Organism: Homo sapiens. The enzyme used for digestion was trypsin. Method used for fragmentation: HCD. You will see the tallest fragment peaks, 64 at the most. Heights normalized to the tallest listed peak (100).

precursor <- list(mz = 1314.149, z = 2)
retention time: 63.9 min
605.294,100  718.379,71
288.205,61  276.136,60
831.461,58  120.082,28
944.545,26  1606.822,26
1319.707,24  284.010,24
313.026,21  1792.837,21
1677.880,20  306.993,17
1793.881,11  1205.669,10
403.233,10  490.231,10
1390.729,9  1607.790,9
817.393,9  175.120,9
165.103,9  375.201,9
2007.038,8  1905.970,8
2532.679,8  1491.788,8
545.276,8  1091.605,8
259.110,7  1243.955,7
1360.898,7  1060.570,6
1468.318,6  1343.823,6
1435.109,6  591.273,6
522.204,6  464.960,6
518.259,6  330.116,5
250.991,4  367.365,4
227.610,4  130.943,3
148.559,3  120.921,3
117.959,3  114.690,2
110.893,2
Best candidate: FQVDMTLDADTANNFLLISDDLR
P(correct): 70%
Alternatives: FQVDMTLDAN[+0.9840]TANNFLLISDDLR (20%)
Different peptides fit this precursor.
Interpreted peaks (best match):
Imm-F 120.082
y1 175.120
b2-NH3 259.110
b2 276.136
y2 288.205
b3 375.201
y3 403.233
b4 490.231
y4 518.259
y5 605.294
y6 718.379
b7-H2O 817.393
y7 831.461
y8 944.545
y9 1091.605
y10 1205.669
y11 1319.707
y12 1390.729
y13 1491.788
y14 1606.822
y15 1677.880
y17 1905.970
y18 2007.038